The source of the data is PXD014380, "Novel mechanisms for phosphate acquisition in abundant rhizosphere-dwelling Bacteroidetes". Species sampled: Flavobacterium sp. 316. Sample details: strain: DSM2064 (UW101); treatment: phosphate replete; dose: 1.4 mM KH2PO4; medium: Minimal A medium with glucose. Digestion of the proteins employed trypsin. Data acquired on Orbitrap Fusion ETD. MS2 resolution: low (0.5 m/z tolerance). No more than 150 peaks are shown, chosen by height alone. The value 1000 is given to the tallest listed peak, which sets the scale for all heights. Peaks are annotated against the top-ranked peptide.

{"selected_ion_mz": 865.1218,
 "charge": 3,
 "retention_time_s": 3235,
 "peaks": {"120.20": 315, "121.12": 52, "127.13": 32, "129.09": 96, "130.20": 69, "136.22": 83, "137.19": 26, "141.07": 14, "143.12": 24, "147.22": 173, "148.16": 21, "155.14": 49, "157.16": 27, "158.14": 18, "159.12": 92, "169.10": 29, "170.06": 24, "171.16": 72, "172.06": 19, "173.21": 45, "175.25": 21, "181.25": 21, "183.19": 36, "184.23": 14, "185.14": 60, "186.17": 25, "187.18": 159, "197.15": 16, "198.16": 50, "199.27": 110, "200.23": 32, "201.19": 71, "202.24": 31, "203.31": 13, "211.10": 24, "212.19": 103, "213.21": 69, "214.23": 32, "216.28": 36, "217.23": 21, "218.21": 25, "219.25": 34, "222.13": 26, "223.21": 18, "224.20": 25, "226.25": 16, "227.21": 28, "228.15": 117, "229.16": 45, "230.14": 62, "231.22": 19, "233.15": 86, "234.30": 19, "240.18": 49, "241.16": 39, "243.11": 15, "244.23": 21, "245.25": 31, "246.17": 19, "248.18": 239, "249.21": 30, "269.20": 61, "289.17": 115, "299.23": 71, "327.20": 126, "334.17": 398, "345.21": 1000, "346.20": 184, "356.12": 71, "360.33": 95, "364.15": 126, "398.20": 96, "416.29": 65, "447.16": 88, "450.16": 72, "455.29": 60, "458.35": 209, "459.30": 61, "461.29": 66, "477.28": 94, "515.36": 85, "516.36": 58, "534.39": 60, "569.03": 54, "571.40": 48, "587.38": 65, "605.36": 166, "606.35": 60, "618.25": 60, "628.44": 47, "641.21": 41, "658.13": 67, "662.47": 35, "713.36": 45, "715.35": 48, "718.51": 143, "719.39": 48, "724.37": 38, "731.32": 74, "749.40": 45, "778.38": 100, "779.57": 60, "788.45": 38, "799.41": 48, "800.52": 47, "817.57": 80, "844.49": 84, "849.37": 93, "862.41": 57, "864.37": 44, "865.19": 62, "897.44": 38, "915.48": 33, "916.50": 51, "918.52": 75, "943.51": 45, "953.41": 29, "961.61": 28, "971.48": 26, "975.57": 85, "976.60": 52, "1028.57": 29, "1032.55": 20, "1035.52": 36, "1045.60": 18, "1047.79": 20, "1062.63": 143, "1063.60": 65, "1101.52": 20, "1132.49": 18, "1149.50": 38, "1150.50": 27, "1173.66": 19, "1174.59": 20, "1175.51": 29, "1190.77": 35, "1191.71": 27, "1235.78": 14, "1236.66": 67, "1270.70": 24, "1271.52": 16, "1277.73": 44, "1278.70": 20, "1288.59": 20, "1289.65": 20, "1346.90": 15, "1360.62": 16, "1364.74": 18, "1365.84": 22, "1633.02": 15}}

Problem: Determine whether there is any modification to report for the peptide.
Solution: Nope.

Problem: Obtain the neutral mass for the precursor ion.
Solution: The m/z less the proton mass (1.00728), all multiplied by 3, is 2592.344 Da.

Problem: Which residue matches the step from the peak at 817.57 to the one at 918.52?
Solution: That is a gap of 100.95, so it matches threonine (T) (residue mass 101.05).

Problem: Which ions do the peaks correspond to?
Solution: 120.20 is imm. F; 129.09 is y1-H2O+; 147.22 is y1+; 159.12 is a2+; 169.10 is b2-H2O+; 187.18 is b2+; 248.18 is y2+; 327.20 is y3-H2O+; 334.17 is b3+; 345.21 is y3+; 447.16 is b4+; 458.35 is y4+; 459.30 is y4+ M+1; 534.39 is b5+; 587.38 is y5-H2O+; 605.36 is y5+; 718.51 is y6+; 719.39 is y6+ M+1; 749.40 is b8+; 788.45 is y15++; 817.57 is y7+; 844.49 is b9-H2O+; 862.41 is b9+; 918.52 is y8+; 943.51 is b10-H2O+; 961.61 is b10+; 975.57 is y9+; 976.60 is y9+ M+1; 1062.63 is y10+; 1063.60 is y10+ M+1; 1190.77 is y11+; 1191.71 is y11+ M+1; 1277.73 is y12+; 1278.70 is y12+ M+1; 1364.74 is y13+

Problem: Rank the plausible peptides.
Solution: DAFLSGTGLVGPNSSQSGTVIFIPTK
How sure: confident, 99%